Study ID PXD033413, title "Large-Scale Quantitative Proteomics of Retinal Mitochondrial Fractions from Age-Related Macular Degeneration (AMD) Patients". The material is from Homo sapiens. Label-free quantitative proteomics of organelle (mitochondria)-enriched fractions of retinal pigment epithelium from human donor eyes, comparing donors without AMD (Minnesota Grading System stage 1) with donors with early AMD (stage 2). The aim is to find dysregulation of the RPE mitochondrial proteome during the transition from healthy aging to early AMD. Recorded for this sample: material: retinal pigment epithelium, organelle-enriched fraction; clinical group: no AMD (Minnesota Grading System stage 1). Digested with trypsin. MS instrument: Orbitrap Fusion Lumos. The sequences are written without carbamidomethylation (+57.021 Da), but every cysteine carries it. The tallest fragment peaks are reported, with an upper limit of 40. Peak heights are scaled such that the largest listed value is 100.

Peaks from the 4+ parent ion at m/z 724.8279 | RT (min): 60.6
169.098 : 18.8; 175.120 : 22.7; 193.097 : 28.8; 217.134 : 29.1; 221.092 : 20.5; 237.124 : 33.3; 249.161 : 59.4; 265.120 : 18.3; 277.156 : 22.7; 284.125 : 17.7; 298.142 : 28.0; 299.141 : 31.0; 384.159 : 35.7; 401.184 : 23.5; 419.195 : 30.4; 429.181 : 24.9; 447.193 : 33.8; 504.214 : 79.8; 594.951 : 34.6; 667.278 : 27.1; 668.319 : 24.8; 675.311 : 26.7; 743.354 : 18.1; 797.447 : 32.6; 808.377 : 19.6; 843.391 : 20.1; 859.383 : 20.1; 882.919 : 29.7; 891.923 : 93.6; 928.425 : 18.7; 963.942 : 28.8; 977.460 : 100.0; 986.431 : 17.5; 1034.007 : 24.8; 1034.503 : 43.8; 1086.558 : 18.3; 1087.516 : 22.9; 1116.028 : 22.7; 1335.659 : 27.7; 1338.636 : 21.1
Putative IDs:
#1 [Gln->pyro-Glu]-QATYGYYLGNPAEFHDSSDHHTFKK - 0.99
Modified residues: cyclisation to pyroglutamate on the N-terminus; Monoisotopic mass: 2895.2889 Da; Error: -2.2 ppm; Protein: Reticulocalbin-1 (RCN1, Q15293); Residues: 142-166; Precursor neutral mass: 2895.282 Da
Assigned peaks:
| m/z | ion |
|---|---|
| 169.098 | int. PA |
| 237.124 | int. TY-CO |
| 249.161 | int. YL-CO |
| 265.120 | int. TY |
| 277.156 | int. YL |
| 284.125 | b3 |
| 298.142 | int. PAE |
| 384.159 | int. YGY |
| 419.195 | a4 |
| 429.181 | b4-H2O |
| 447.193 | b4 |
| 504.214 | b5 |
| 594.951 | y15^3+ |
| 667.278 | b6 |
| 743.354 | y12^2+ |
| 797.447 | y6 |
| 843.391 | y14^2+ |
| 882.919 | y15-H2O^2+ |
| 891.923 | y15^2+ |
| 977.460 | y17^2+ |
| 1034.007 | y18^2+ |
| 1034.503 | y18^2+ 13C |
| 1086.558 | y9 |
| 1338.636 | y11 |